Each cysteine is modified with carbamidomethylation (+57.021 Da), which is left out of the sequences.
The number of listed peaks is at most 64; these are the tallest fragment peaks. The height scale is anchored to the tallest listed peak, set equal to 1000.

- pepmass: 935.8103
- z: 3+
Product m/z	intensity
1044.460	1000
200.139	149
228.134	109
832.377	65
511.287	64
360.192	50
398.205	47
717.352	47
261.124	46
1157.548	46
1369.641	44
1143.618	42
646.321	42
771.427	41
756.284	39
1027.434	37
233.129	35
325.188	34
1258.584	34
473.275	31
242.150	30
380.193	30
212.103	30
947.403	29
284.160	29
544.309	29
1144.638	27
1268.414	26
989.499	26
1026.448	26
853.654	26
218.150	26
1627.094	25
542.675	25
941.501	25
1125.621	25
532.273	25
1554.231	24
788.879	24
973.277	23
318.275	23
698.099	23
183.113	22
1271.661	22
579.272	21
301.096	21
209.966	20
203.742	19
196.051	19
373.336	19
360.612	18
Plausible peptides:
- NISTILESTLAYLQTIPDDANNEAAK (probable, 90%)
Mods: none
Monoisotopic mass: 2804.4080 Da
Precursor error: +0.4 ppm
Matched intensity: 72%
Protein: UBA domain-containing protein RUP1 (RUP1, Q12242)
Location: 458-483
Protein's organism: Saccharomyces cerevisiae
Identified fragments:
mz,ion
1044.460,y10
200.139,a2
228.134,b2
832.377,y8
511.287,b5-H2O
398.205,b4-H2O
717.352,y7
1157.548,y11
1369.641,y13-NH3
1143.618,b11
646.321,y6
771.427,b7
1027.434,y10-NH3
1258.584,y12
242.150,int. LQ
947.403,y9
1026.448,y10-H2O
218.150,y2
941.501,b9-H2O
1125.621,b11-H2O
532.273,y5
579.272,y11^2

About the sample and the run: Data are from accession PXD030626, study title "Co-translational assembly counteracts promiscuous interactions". The sample originates from Saccharomyces cerevisiae. The sample: material: affinity pull-down eluate. Enzyme used for proteolysis: trypsin. Spectra from Orbitrap Fusion Lumos. These are deconvoluted peaks, so an ion of higher charge, the precursor included, can appear at its 1+ m/z.